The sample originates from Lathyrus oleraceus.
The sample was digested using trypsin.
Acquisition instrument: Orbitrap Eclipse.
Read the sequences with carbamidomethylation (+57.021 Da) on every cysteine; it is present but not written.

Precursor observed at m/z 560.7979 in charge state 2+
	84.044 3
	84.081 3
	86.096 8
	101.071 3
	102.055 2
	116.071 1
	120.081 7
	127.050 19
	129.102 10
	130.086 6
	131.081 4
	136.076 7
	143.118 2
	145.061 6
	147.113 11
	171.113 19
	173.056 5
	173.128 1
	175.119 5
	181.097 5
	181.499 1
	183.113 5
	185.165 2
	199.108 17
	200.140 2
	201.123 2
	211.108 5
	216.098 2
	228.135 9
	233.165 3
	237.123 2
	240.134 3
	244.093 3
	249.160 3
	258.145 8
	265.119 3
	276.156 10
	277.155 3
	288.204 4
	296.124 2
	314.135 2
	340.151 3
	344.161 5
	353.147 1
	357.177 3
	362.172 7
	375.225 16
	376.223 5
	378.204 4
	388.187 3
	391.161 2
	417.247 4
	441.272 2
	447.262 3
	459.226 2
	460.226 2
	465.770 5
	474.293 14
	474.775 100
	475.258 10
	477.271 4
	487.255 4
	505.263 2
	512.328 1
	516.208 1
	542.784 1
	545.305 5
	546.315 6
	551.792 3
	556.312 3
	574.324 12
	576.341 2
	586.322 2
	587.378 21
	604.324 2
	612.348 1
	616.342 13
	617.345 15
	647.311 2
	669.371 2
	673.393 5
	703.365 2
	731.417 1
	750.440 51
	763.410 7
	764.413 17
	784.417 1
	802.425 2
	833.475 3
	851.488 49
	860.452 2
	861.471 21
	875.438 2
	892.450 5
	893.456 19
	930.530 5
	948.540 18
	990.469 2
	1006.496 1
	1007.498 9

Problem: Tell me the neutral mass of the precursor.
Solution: Mass (neutral) 1119.581 Da, computed as (m/z − 1.00728) × 2.

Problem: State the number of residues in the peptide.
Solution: 10 residues.

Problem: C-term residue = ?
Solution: K, that is, lysine.

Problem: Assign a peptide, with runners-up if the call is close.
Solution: GDPTYLVVEK
Match confidence: confident

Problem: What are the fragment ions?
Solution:
474.775,y8 2+
750.440,y6
851.488,y7
587.378,y5
171.113,int. PT-CO
948.540,y8
199.108,int. PT
375.225,y3
474.293,y4
574.324,int. PTYLV
147.113,y1
475.258,int. PTYL
129.102,y1-H2O
276.156,y2
258.145,y2-H2O
86.096,imm L/I
136.076,imm Y
362.172,int. PTY
130.086,y1-NH3
145.061,a2
344.161,int. PTY-H2O
181.097,int. PT-H2O
465.770,y8-H2O 2+
173.056,b2
376.223,int. YLV
673.393,int. PTYLVV
930.530,y8-H2O
477.271,int. TYLV
417.247,y7-H2O 2+
378.204,int. TYL
833.475,y7-H2O
277.155,int. YL
84.081,imm K-NH3
249.160,int. YL-CO
84.044,imm E-H2O
265.119,int. TY
551.792,p-H2O 2+
314.135,int. DPT
647.311,b6
237.123,int. TY-CO
102.055,imm E
296.124,int. DPT-H2O
441.272,int. LVVE
516.208,b5-H2O
353.147,b4-H2O
Probable co-eluting peptide: LNEFAQELR [z=2] - y1 175.119, b2 228.135, y2 288.204, b3 357.177, y4 545.305, y5 616.342, y6 763.410, y7 892.450, y8 1006.496